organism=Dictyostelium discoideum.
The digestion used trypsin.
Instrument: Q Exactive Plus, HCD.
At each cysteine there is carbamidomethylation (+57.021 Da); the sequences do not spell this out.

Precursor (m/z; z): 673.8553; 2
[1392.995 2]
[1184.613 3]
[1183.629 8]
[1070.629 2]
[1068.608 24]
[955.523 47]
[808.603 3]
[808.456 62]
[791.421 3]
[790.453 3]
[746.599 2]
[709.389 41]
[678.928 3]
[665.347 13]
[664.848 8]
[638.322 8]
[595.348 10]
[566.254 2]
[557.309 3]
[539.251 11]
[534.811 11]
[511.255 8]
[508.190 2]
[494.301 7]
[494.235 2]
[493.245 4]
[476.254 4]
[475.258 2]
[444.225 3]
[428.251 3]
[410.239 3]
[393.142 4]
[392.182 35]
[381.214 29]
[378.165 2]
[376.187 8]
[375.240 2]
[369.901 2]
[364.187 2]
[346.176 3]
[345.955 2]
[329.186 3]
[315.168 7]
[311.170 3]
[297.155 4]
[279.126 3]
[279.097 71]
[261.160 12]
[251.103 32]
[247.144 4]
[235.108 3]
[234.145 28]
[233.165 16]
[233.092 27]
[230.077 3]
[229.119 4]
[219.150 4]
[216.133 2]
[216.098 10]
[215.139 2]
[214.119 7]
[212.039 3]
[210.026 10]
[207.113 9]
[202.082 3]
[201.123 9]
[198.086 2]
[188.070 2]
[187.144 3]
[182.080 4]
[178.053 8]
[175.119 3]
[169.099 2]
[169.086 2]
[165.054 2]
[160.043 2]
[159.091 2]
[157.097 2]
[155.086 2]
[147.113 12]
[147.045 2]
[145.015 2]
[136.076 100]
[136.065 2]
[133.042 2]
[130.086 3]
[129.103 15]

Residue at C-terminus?
Lysine (K)

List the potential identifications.
1) YDLFVNTLFSK (0.99)

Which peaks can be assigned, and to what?
147.113 [y1], 234.145 [y2], 381.214 [y3], 494.301 [y4], 595.348 [y5], 709.389 [y6], 808.456 [y7], 955.523 [y8], 1068.608 [y9], 534.811 [y9^2+], 1183.629 [y10], 279.097 [b2], 392.182 [b3], 539.251 [b4], 638.322 [b5], 129.103 [y1-18], 130.086 [y1-17], 216.133 [y2-18], 790.453 [y7-18], 791.421 [y7-17], 251.103 [a2], 364.187 [a3], 511.255 [a4], 664.848 [p-18^2+], 665.347 [p-17^2+], 187.144 [internal TL-28], 198.086 [internal NT-18], 201.123 [internal DL-28], 207.113 [internal FS-28], 214.119 [internal VN], 215.139 [internal TL], 216.098 [internal NT], 219.150 [internal FV-28], 229.119 [internal DL], 233.165 [internal LF-28], 235.108 [internal FS], 247.144 [internal FV], 261.160 [internal LF], 297.155 [internal VNT-18], 315.168 [internal VNT], 376.187 [internal DLF], 428.251 [internal VNTL], 475.258 [internal DLFV], 476.254 [internal NTLF], 136.076 [immonium Y]

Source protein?
Myosin regulatory light chain (mlcR, P13833), residues 150 to 160.

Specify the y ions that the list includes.
y1, y2, y3, y4, y5, y6, y7, y8, y9 and y10.

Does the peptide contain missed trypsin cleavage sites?
No missed sites.

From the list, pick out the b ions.
b2, b3, b4 and b5.